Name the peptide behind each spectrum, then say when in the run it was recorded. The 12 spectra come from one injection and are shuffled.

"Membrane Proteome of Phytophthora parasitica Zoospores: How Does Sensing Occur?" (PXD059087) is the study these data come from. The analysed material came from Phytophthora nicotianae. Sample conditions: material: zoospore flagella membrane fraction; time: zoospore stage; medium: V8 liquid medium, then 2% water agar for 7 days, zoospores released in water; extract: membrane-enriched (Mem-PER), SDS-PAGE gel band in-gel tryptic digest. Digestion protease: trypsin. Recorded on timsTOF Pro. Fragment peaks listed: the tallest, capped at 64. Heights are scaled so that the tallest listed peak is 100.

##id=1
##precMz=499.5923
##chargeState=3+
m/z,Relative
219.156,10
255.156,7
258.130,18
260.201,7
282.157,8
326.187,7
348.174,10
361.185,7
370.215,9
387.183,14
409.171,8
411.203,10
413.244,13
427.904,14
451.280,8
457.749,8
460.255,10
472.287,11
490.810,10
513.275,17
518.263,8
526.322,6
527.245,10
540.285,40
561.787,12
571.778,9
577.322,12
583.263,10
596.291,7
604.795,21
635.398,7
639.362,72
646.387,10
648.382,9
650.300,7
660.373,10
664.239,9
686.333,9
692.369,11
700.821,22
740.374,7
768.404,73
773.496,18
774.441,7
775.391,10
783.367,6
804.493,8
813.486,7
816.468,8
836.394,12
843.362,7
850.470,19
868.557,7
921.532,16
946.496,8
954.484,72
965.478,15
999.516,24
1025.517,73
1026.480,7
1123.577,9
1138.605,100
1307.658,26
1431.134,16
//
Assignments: 540.29 y4; 639.36 y5 +V; 768.40 y6 +E; 954.48 y7 +W; 1025.52 y8 +A; 1138.61 y9 +L; 1307.66 y10-17
Putative peptide: ATWLAWEVHVER 99%
Recorded at 30.6 min

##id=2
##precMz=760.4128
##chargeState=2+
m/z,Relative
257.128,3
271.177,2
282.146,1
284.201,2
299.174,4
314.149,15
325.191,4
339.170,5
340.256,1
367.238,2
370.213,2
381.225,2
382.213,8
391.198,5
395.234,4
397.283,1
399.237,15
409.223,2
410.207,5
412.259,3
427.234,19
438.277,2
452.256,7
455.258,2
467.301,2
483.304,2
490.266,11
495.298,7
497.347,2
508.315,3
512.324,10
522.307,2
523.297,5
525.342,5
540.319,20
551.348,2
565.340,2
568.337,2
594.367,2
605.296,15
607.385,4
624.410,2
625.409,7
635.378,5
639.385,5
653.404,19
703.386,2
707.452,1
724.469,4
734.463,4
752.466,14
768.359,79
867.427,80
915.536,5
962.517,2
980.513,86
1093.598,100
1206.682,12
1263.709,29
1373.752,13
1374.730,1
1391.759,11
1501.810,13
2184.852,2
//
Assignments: 391.20 y3 +TDR; 490.27 y4 +V; 605.30 y5 +D; 768.36 y6 +Y; 867.43 y7 +V; 980.51 y8 +L; 1093.60 y9 +L; 1206.68 y10 +I; 1263.71 y11 +G; 1391.76 y12 +Q; 257.13 b3 +GAQ; 314.15 b4 +G; 427.23 b5 +I; 540.32 b6 +L; 653.40 b7 +L; 752.47 b8 +V; 915.54 b9 +Y; 1373.75 y12-18; 1374.73 y12-17; 409.22 b5-18; 410.21 b5-17; 522.31 b6-18; 523.30 b6-17; 734.46 b8-18; 399.24 a5; 512.32 a6; 625.41 a7; 284.20 GIL internal; 299.17 QGI internal; 370.21 AQGI internal; 397.28 GILL internal; 412.26 QGIL internal
Putative peptide: GAQGILLVYDVTDR 99%
Recorded at 33.9 min

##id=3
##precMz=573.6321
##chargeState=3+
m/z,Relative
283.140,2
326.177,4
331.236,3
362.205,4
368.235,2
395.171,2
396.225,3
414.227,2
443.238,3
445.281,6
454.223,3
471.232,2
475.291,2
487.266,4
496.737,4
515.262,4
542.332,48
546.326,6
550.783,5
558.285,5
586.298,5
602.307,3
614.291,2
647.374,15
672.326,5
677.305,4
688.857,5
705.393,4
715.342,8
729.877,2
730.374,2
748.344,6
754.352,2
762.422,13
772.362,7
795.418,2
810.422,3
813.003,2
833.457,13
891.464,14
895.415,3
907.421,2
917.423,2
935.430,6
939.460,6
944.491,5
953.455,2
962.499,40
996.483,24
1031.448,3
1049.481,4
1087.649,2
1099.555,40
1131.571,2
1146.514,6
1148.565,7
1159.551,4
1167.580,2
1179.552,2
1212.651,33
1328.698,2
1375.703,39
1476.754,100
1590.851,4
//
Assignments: 331.24 y3 +ALK; 445.28 y5 +GG; 542.33 y6 +P; 705.39 y7 +Y; 762.42 y8 +G; 891.46 y9 +E; 962.50 y10 +A; 1099.56 y11 +H; 1212.65 y12 +L; 1375.70 y13 +Y; 1476.75 y14 +T; 795.42 y15(2+) +I; 944.49 y10-18; 729.88 y14-18(2+); 730.37 y14-17(2+); 326.18 b3-18; 810.42 b7-18; 939.46 b8-18; 996.48 b9-18; 1159.55 b10-18; 283.14 PGGA internal; 395.17 HAEG internal; 396.23 PGGAL internal; 515.26 TYLH internal
Putative peptide: EITYLHAEGYPGGALK 99%
Looks chimeric with: AIEWTAISQK, charge 2, m/z 573.81; its peaks: 362.21 y3; 475.29 y4; 546.33 y5; 647.37 y6; 833.46 y7
Recorded at 24.5 min

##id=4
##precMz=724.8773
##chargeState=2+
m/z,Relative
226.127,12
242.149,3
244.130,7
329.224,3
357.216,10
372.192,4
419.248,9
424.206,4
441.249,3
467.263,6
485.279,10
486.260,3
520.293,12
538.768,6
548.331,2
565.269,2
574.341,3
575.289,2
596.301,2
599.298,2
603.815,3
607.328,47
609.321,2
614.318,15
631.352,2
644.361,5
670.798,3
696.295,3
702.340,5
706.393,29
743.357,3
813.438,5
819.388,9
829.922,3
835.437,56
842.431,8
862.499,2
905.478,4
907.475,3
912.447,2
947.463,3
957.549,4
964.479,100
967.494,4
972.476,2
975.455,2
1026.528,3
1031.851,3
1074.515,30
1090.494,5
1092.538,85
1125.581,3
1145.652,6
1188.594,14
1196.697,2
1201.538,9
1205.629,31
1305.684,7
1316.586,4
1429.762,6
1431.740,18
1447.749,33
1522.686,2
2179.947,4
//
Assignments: 419.25 y3 +IMR; 520.29 y4 +T; 607.33 y5 +S; 706.39 y6 +V; 835.44 y7 +E; 964.48 y8 +E; 1092.54 y9 +Q; 1205.63 y10 +I; 244.13 b3 +GSV; 357.22 b4 +I; 485.28 b5 +Q; 614.32 b6 +E; 743.36 b7 +E; 842.43 b8 +V; 947.46 y8-17; 1074.52 y9-18; 1188.59 y10-17; 467.26 b5-18; 596.30 b6-18; 912.45 b9-17; 1125.58 b11-18; 242.15 IQ internal
Putative peptide: GSVIQEEVSTIMR 99%
Recorded at 33.0 min

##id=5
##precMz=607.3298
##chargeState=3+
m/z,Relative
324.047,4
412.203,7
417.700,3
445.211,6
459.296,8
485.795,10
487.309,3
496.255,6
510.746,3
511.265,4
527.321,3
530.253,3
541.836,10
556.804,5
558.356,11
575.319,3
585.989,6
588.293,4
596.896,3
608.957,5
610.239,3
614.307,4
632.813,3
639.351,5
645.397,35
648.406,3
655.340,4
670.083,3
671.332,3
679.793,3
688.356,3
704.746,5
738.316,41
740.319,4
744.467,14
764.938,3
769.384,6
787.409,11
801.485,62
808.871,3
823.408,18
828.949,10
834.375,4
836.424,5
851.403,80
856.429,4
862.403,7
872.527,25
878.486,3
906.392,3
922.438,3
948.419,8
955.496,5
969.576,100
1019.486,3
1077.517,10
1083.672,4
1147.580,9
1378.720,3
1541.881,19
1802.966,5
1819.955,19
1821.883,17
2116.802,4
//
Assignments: 459.30 y4; 558.36 y5 +V; 645.40 y6 +S; 744.47 y7 +V; 801.49 y8 +G; 872.53 y9 +A; 969.58 y10 +P; 541.84 y11(2+) +L; 1541.88 y15; 828.95 y16(2+) +D; 738.32 b6; 851.40 b7 +L; 1019.49 b9 +PA; 588.29 b11(2+) +GV; 834.38 b7-17; 955.50 b9-64; 530.25 b10-17(2+); 823.41 a7; 445.21 PSM[Oxidation]L internal
Putative peptide: YDKPSM[Oxidation]LPAGVSVQIAK 99%
Recorded at 23.7 min

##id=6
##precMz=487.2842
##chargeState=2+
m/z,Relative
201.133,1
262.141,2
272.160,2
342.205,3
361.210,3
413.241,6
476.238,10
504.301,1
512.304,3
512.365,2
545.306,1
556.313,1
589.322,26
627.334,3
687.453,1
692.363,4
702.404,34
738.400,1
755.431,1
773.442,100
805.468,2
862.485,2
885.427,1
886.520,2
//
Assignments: 262.14 y2 +DK; 361.21 y3 +V; 476.24 y4 +D; 589.32 y5 +L; 702.40 y6 +L; 773.44 y7 +A; 886.52 y8 +L; 272.16 b3 +SLA; 755.43 y7-18; 342.21 LLD internal; 413.24 ALLD internal
Putative peptide: SLALLDVDK 99%
Recorded at 28.7 min

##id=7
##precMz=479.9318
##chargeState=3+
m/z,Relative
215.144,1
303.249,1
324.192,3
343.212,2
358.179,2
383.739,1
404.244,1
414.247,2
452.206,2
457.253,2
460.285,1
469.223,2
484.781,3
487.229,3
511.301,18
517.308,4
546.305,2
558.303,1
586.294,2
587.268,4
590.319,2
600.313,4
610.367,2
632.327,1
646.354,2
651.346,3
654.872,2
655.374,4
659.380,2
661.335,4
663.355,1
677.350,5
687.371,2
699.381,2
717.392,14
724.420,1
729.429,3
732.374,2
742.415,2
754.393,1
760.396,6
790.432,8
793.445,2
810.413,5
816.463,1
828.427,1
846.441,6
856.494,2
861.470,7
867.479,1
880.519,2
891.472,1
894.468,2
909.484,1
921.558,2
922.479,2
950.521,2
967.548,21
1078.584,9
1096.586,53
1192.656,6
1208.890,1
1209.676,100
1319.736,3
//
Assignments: 343.21 y3 +PAR; 414.25 y4 +A; 511.30 y5 +P; 610.37 y6 +V; 383.74 y7(2+) +R; 880.52 y8 +N; 967.55 y9 +S; 1096.59 y10 +E; 1209.68 y11 +L; 654.87 y12(2+) +V; 828.43 b7; 632.33 b12(2+); 950.52 y9-17; 1078.58 y10-18; 1192.66 y11-17; 646.35 y12-17(2+); 324.19 b3-18; 810.41 b7-18; 909.48 b8-18; 457.25 SNRV internal; 487.23 ESNR internal
Putative peptide: EVLESNRVPAPAR 99%
Recorded at 12.5 min

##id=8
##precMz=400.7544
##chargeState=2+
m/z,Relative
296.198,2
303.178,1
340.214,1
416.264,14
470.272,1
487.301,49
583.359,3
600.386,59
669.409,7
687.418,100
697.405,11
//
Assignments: 303.18 y2 +QR; 416.26 y3 +L; 487.30 y4 +A; 600.39 y5 +L; 687.42 y6 +S; 470.27 y4-17; 583.36 y5-17; 669.41 y6-18; 296.20 b3-18
Putative peptide: LSLALQR 99%
Recorded at 19.8 min

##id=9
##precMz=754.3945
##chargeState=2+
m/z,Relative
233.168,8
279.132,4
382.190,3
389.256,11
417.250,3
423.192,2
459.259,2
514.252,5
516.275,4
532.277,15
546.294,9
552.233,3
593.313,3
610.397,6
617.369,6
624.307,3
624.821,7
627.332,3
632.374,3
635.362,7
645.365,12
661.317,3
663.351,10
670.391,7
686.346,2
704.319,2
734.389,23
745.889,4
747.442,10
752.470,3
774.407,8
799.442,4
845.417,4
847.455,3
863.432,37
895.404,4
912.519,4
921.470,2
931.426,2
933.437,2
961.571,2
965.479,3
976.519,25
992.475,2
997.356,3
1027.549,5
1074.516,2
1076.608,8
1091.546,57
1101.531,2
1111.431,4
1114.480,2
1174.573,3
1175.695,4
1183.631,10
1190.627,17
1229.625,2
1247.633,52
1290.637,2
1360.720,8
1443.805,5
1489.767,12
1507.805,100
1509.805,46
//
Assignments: 663.35 y6; 734.39 y7 +A; 863.43 y8 +E; 976.52 y9 +L; 1091.55 y10 +D; 1190.63 y11 +V; 1247.63 y12 +G; 1360.72 y13 +I; 417.25 b4; 532.28 b5 +D; 645.37 b6 +L; 774.41 b7 +E; 992.48 b9 +AM[Oxidation]; 1290.64 b12 +QAV; 670.39 y7-64; 845.42 y8-18; 912.52 y9-64; 1027.55 y10-64; 1074.52 y10-17; 1183.63 y12-64; 1229.63 y12-18; 233.17 a2; 389.26 a4; 617.37 a6; 745.89 precursor-17(2+)
Putative peptide: FIGVDLEAM[Oxidation]QAVAK 99%
Recorded at 29.6 min

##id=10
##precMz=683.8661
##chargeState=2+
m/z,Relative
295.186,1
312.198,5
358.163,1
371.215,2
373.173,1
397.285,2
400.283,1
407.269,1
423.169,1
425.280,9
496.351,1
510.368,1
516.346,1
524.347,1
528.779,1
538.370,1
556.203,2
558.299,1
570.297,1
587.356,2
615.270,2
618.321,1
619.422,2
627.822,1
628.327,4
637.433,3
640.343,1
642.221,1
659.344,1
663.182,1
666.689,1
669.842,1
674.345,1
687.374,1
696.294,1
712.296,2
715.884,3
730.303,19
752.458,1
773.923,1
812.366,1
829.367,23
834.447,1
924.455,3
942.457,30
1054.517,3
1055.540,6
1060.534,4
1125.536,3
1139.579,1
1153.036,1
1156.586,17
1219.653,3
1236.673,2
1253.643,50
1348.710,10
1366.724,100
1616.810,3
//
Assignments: 615.27 y5; 730.30 y6 +D; 829.37 y7 +V; 942.46 y8 +L; 1055.54 y9 +I; 1156.59 y10 +T; 1253.64 y11 +P; 312.20 b3 +LPT; 425.28 b4 +I; 538.37 b5 +L; 637.43 b6 +V; 752.46 b7 +D; 712.30 y6-18; 924.46 y8-18; 1139.58 y10-17; 618.32 y11-18(2+); 407.27 b4-18; 619.42 b6-18; 397.29 a4; 510.37 a5; 1366.72 precursor; 524.35 PTILV internal
Putative peptide: LPTILVDEDSHK 99%
Recorded at 22.5 min

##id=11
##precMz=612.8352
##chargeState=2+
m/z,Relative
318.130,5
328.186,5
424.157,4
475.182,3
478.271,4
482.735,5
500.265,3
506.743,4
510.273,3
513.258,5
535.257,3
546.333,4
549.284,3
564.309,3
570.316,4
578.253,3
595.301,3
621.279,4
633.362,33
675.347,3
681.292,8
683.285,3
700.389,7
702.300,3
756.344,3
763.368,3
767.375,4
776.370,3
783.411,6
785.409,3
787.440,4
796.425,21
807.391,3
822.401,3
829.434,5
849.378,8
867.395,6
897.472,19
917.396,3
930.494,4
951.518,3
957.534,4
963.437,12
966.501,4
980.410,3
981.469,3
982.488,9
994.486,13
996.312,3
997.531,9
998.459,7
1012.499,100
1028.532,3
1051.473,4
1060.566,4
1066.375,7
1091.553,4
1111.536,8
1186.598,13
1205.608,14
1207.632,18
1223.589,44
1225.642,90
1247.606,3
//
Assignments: 546.33 y5; 633.36 y6 +S; 796.43 y7 +Y; 897.47 y8 +T; 1012.50 y9 +D; 506.74 y9(2+); 328.19 b3 +LVD; 994.49 y9-18
Putative peptide: LVDTYSTGIQK 90%
Recorded at 15.4 min

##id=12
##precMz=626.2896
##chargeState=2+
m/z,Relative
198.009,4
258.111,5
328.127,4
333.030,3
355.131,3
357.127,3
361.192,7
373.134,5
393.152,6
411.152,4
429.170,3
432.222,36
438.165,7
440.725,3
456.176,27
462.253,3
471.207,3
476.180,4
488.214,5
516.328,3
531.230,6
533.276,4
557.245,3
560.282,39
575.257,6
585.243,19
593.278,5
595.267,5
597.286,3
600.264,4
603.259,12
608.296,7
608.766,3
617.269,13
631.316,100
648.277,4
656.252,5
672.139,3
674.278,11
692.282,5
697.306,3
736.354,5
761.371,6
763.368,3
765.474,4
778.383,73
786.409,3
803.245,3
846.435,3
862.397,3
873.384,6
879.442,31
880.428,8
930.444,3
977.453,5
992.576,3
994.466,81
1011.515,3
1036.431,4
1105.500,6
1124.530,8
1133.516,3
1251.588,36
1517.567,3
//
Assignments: 432.22 y4; 560.28 y5 +Q; 631.32 y6 +A; 778.38 y7 +F; 879.44 y8 +T; 994.47 y9 +D; 258.11 b2 +EQ; 373.13 b3 +D; 692.28 b6 +TFA; 761.37 y7-17; 862.40 y8-17; 1105.50 y10-17; 355.13 b3-18; 456.18 b4-18; 674.28 b6-18; 873.38 b8-18; 617.27 precursor-18(2+)
Putative peptide: EQDTFAQAADR 99%
Recorded at 11.8 min